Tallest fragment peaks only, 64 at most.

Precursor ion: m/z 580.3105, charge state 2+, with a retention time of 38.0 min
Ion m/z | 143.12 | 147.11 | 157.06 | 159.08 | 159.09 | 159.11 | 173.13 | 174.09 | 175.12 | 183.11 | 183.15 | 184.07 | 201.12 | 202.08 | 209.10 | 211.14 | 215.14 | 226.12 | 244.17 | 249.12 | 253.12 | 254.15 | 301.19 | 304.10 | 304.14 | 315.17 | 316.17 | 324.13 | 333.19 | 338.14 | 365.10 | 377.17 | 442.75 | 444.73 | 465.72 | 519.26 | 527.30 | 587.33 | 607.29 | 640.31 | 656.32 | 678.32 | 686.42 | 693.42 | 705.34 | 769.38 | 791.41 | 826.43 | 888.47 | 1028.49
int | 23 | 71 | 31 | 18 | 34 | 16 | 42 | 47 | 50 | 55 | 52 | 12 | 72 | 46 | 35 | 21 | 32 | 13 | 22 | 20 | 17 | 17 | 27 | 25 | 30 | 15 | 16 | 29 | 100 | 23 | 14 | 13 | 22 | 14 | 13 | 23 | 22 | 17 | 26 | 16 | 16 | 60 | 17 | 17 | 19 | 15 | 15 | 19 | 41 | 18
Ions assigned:
  201.12 b2
  147.11 y1
  678.32 y7
  183.11 b2-H2O
  173.13 a2
  888.47 y9
  607.29 y6
  244.17 a3
  254.15 b3-H2O
  791.41 y8
  444.73 y9^2+
Candidate: LSAPLASMGNAK [99%]
Chemical formula: C49H86N14O16S
Theoretical neutral mass: 1158.6067 Da
Precursor error: -0.2 ppm
Backbone bonds with an ion: 6 of 11
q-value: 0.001
Source protein: CLIP-associating protein 1 (CLASP2, A0AAA9SFG5)
Neutral mass: 1158.606 Da

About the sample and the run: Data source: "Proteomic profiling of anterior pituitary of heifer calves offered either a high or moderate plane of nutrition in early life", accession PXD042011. The biological source of the sample is Bos taurus. Sample details: material: anterior pituitary; time: 21 weeks of age. Digestion: trypsin. Mass spectrometer: Q Exactive HF. Fragmentation method: HCD.